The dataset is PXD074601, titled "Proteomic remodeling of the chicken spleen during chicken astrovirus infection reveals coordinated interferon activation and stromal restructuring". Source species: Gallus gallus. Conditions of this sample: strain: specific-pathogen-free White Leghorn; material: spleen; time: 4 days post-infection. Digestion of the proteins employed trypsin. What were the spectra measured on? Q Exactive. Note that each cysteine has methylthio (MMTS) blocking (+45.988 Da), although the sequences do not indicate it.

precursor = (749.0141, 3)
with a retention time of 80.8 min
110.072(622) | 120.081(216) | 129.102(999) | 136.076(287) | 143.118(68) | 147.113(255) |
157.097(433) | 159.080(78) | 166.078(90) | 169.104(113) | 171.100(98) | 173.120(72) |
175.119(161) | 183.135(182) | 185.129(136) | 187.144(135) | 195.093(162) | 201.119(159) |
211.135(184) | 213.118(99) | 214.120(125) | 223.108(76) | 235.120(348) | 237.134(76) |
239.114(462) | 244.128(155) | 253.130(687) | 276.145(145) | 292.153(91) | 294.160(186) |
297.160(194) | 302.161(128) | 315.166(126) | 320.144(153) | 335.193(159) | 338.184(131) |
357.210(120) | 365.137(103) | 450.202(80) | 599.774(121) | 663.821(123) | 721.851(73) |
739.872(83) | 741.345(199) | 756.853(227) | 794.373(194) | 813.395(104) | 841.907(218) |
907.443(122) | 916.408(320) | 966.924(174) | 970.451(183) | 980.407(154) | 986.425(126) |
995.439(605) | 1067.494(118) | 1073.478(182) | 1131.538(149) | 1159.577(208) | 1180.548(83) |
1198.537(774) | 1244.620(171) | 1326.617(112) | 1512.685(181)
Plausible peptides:
1. VGVGTCGIADKPMTQYQDTSK	0.99
Mods: only the fixed ones; Monoisotopic mass: 2244.0225 Da; Precursor mass error: -0.9 ppm; Source protein: Survival of motor neuron-related-splicing factor 30 (SMNDC1, E1BQK7); Neutral mass: 2244.020 Da
Labelled peaks: a2 129.102; y10 1198.537; y18^2 995.439; b2 157.097; y16^2 916.408; imm Y 136.076; y1 147.113; y13^2 756.853; y15^2 841.907; y6 741.345; y8 970.451; y20^2 1073.478; y13 1512.685; y17^2 966.924; y3 335.193; internal DK 244.128; internal IA 185.129; y18-H2O^2 986.425; internal ADK 315.166; internal GVG 214.120; y11^2 663.821; y10^2 599.774; y14^2 813.395